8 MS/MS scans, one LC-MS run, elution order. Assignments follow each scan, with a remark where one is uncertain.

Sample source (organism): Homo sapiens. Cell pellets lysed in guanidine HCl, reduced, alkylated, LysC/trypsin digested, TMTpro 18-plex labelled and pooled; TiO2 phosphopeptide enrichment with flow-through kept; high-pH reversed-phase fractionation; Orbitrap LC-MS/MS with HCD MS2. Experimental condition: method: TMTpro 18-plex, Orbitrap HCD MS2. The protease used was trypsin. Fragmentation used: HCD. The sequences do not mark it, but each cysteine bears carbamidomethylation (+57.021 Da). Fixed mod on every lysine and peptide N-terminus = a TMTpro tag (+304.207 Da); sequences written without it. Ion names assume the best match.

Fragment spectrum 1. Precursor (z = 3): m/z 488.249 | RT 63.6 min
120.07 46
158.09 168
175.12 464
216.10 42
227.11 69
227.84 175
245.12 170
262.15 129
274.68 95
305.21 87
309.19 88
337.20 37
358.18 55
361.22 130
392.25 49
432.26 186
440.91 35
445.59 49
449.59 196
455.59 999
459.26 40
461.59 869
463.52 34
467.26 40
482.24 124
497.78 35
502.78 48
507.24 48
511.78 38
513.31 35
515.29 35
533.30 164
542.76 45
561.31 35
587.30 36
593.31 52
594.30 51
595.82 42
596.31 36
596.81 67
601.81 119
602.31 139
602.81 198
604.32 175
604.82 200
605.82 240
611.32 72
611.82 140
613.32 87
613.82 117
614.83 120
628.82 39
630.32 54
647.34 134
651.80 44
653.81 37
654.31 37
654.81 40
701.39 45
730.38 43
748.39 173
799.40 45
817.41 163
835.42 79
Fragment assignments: y1+ +R (175.12), y2+ +S (262.15), y3+ +V (361.22), y4+ +A (432.26), y5+ +T (533.30), y6+ +N (647.34), y7+ +T (748.39), b1+ +S (392.25), b2++ +R (274.68), b3++ +S[+79.9663] (358.18), y1-NH3+ (158.09), y2-NH3+ (245.12), y5-H2O+ (515.29), y6-NH3+ (630.32), y7-H2O+ (730.38), y8-H3PO4+ (817.41), b3-H3PO4++ (309.19), b6-H3PO4++ (467.26), b6-H2O++ (507.24), b7-H3PO4++ (502.78), b7-H2O++ (542.76), b9-H3PO4++ (595.82), precursor-H3PO4+++ (455.59), precursor-H2O+++ (482.24), TN internal (216.10), cleaved tag (305.21)
Interpretation: SRS[+79.9663]TNTAVSR (prob. 0.90) / S[+79.9663]RSTNTAVSR (prob. 0.05)
PTMs: phosphorylation on S3
Intensity explained: 49%
Bond coverage: 9 of 9
Protein match: Arginine and glutamate-rich protein 1 (ARGLU1, Q9NWB6)
Position in protein: 58-67
Order taken from the database: none

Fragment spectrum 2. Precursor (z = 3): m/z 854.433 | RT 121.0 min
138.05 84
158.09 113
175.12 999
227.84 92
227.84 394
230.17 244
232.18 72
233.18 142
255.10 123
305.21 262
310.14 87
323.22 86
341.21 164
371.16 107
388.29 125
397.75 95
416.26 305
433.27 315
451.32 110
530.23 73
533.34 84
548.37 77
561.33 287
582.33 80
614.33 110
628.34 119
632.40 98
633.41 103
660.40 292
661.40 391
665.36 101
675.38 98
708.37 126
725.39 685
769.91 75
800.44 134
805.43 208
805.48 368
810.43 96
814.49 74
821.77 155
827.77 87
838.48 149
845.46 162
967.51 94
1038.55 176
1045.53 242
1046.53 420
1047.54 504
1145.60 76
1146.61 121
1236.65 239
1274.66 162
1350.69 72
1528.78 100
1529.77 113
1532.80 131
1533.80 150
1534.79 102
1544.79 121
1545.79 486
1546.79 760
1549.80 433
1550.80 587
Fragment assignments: y1+ +R (175.12), y3+ +LQ (416.26), y5+ +PD (628.34), y6+ +P (725.39), y7+ +I (838.48), y8+ +E (967.51), y9+ +A (1038.55), y11+ +PT (1236.65), y12+ +N (1350.69), y1-NH3+ (158.09), y6-NH3+ (708.37), y14-CH4SO+ (1534.79), b3-H3PO4++ (341.21), b4-H3PO4++ (397.75), b5-H3PO4++ (433.27), b8-H3PO4++ (614.33), precursor-H3PO4+++ (821.77), PPD internal (310.14), cleaved tag (305.21)
Interpretation: RHT[+79.9663]LAM[+15.9949]TNPTAEIPPDLQR (prob. 0.99)
PTMs: phosphorylation on T3 and oxidation on M6
Intensity explained: 33%
Bond coverage: 9 of 18
Protein match: Isoform 4 of Serine/threonine-protein kinase SIK3 (SIK3, Q9Y2K2-8)
Position in protein: 563-581
Order taken from the database: R1-T7, P9-T10, P15-D16, L17-Q18

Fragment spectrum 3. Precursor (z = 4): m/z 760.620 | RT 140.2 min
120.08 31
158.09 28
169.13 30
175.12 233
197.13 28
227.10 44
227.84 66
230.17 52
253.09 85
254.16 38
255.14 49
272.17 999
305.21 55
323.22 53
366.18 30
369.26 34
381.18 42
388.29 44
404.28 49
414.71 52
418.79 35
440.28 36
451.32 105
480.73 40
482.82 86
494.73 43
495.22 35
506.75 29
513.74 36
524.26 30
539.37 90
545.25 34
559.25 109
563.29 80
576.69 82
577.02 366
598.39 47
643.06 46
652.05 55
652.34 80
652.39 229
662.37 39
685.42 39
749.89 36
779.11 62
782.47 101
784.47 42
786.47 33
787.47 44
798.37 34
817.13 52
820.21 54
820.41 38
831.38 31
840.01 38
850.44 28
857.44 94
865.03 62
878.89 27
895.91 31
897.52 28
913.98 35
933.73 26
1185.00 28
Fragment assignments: y1+ +K (451.32), y2+ +F (598.39), y3+ +S (685.42), y4+ +P (782.47), b5++ (506.75), b6++ +L (563.29), b10++ (798.37), imm(F) (120.08), cleaved tag (305.21)
Interpretation: RQS[+79.9663]QQLPEEDCM[+15.9949]QLNPSFK (prob. 0.90)
PTMs: phosphorylation on S3 and oxidation on M12
Intensity explained: 11%
Bond coverage: 7 of 18
Protein match: Inactive phospholipid phosphatase 7 (PLPP7, Q8NBV4)
Position in protein: 60-78
Order taken from the database: R1-Q5, P7-D10, C11-N15

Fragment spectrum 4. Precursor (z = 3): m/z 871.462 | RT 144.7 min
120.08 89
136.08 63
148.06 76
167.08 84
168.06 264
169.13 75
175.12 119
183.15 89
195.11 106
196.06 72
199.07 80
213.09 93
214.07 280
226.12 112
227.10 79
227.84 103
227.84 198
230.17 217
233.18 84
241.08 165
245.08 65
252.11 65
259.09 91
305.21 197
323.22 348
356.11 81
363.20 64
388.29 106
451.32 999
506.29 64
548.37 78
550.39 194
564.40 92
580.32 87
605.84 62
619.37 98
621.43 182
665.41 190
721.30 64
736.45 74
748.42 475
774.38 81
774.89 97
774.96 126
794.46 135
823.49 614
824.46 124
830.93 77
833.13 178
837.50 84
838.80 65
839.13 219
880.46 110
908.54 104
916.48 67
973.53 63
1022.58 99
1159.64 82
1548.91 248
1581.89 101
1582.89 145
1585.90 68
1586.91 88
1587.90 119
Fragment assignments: y1+ +K (451.32), y2+ +I (564.40), y3+ +G (621.43), y4+ +D (736.45), y5+ +T (837.50), y6+ +A (908.54), y7+ +N (1022.58), y8+ +H (1159.64), y8++ (580.32), b2+ +NS (506.29), b3+ +L (619.37), b4+ +E (748.42), b6+ +PQ (973.53), precursor-H3PO4+++ (838.80), cleaved tag (305.21)
Interpretation: NSLEPQTT[+79.9663]VVHNATDGIK (prob. 0.45) / NSLEPQT[+79.9663]TVVHNATDGIK (prob. 0.40)
Protein match: Isoform 9 of Calcium/calmodulin-dependent protein kinase type II subunit gamma (CAMK2G, Q13555-9)
Position in protein: 337-354

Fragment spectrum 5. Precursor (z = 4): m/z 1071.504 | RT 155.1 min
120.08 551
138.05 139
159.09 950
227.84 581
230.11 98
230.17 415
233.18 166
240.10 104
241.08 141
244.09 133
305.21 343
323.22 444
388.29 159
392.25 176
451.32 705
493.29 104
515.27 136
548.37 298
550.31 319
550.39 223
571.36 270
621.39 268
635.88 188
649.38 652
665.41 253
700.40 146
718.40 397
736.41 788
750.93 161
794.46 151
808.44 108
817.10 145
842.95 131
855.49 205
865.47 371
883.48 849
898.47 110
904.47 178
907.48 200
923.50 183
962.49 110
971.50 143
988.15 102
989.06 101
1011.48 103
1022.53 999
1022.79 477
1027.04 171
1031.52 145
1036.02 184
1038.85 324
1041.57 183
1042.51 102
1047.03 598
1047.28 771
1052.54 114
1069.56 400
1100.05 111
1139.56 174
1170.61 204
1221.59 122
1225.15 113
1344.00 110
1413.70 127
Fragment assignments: y1+ +K (451.32), y5++ (571.36), y6++ +E (635.88), y7++ +E (700.40), y8++ +T (750.93), y9++ +D (808.44), b1+ +S (392.25), b2+ +T (493.29), b3+ +G (550.31), b4+ +V (649.38), b5+ +S (736.41), b6+ +F (883.48), b7+ +W (1069.56), b8+ +T (1170.61), b10+ +QD (1413.70), y10-H3PO4++ (842.95), y12-NH3++ (1011.48), b5-H2O+ (718.40), b6-H2O+ (865.47), a4+ (621.39), a6+ (855.49), a7+ (1041.57), TQ internal (230.11), QD internal (244.09), imm(F) (120.08), imm(W) (159.09), cleaved tag (305.21)
Interpretation: STGVSFWTQDSDENEQEQQS[+79.9663]DTEEGSNKK (prob. 0.80) / STGVSFWTQDS[+79.9663]DENEQEQQSDTEEGSNKK (prob. 0.05)
Protein match: Protein phosphatase 1 regulatory subunit 12A (PPP1R12A, O14974)
Position in protein: 852-880

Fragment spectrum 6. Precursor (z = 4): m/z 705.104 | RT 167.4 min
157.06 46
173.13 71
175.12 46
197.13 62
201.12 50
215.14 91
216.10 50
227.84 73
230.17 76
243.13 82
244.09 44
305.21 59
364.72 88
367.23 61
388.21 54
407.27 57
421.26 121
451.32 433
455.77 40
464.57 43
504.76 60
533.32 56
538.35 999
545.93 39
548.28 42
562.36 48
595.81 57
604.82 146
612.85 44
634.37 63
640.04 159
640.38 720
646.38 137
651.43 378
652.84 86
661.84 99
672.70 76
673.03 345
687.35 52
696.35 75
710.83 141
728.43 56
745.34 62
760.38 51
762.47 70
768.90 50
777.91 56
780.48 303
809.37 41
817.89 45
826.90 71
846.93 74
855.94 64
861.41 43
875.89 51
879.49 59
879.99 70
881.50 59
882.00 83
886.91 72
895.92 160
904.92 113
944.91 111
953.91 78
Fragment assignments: y1+ +K (451.32), y2+ +S (538.35), y3+ +I (651.43), y4+ +E (780.48), b2+ +RT (562.36), b9++ (710.83), b12++ +SQD (875.89), y4-H2O+ (762.47), b4-H3PO4+ (728.43), b4-H3PO4++ (364.72), b5-H3PO4++ (421.26), b6-H3PO4++ (504.76), b7-H3PO4++ (548.28), b8-H3PO4++ (604.82), b9-H3PO4++ (661.84), b10-H2O++ (745.34), b11-H2O++ (809.37), b12-H3PO4++ (826.90), b14-H2O++ (953.91), SL-CO internal (173.13), SL internal (201.12), IE-CO internal (215.14), SQ internal (216.10), IE internal (243.13), QD internal (244.09), cleaved tag (305.21)
Interpretation: RTPS[+79.9663]LS[+79.9663]SLNSQDSSIEISK (prob. 0.85) / RTPS[+79.9663]LSS[+79.9663]LNSQDSSIEISK (prob. 0.10) / RT[+79.9663]PSLS[+79.9663]SLNSQDSSIEISK (prob. 0.05)
PTMs: phosphorylation on S4 and phosphorylation on S6
Intensity explained: 51%
Bond coverage: 7 of 18
Protein match: Kinase D-interacting substrate of 220 kDa (KIDINS220, Q9ULH0)
Position in protein: 1356-1374
Order taken from the database: R1-T2, P3-N9, S10-D12, S13-I15

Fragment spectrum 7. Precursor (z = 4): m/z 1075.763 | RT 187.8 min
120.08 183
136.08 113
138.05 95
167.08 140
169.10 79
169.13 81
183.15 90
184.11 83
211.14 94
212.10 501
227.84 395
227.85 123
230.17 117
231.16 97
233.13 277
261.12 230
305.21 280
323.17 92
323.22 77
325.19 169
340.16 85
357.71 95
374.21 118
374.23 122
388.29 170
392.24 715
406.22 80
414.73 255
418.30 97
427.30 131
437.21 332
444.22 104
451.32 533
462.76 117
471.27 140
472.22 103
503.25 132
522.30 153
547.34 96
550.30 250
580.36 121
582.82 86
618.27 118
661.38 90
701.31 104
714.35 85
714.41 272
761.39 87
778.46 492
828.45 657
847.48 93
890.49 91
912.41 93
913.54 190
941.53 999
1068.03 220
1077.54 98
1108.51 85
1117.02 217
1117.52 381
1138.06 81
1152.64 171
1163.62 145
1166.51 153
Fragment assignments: y1+ +K (451.32), y2+ +E (580.36), y4+ +PT (778.46), b1+ +S (392.24), b4+ +PPQ (714.41), b5+ +N (828.45), b6+ +I (941.53), b8+ +PN (1152.64), y5-H3PO4+ (847.48), y17-H3PO4++ (1117.02), a6+ (913.54), PPQ internal (323.17), NIP internal (325.19), PQN internal (340.16), PYL internal (374.21), PPQN internal (437.21), PNPY internal (472.22), PYLE internal (503.25), PPQNI internal (550.30), PYLED internal (618.27), PNPYLE internal (714.35), imm(Y) (136.08), cleaved tag (305.21), y17-H3PO4++ iso1 (1117.52)
Interpretation: SPPQNIPNPYLEDTVPINVCGGHS[+79.9663]QQQS[+79.9663]PTEK (prob. 0.85) / anything else (prob. 0.15)
PTMs: phosphorylation on S24 and phosphorylation on S28
Intensity explained: 55%
Bond coverage: 8 of 31
Protein match: Junctional cadherin 5-associated protein (JCAD, Q9P266)
Position in protein: 348-379
Order taken from the database: P2-Q4, P7-N8, P9-S28, P29-T30

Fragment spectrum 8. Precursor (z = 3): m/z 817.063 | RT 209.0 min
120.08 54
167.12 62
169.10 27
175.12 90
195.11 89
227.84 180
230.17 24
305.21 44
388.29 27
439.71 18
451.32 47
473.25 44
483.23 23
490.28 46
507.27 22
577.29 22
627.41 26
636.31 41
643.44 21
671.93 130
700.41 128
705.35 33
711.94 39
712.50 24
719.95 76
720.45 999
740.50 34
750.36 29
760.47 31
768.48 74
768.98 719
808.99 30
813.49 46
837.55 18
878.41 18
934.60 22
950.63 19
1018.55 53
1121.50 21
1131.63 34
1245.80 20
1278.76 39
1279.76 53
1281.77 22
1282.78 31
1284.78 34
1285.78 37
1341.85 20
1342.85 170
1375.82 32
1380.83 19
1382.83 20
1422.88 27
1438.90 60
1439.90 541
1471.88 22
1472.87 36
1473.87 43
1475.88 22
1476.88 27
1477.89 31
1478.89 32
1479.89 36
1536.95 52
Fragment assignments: y1+ +R (175.12), y5+ (577.29), y6+ +Q (705.35), y9+ +SLL (1018.55), y10+ +L (1131.63), b2+ +DS (507.27), b3+ +E (636.31), b4+ +N (750.36), b5+ +Q (878.41), b8-H3PO4+ (1121.50), cleaved tag (305.21)
Interpretation: DSENQSSS[+79.9663]VLSLLQSVSER (prob. 0.40) / DSENQSS[+79.9663]SVLSLLQSVSER (prob. 0.40) / DSENQS[+79.9663]SSVLSLLQSVSER (prob. 0.05)
Protein match: Very large A-kinase anchor protein (CRYBG3, Q68DQ2)
Position in protein: 2115-2133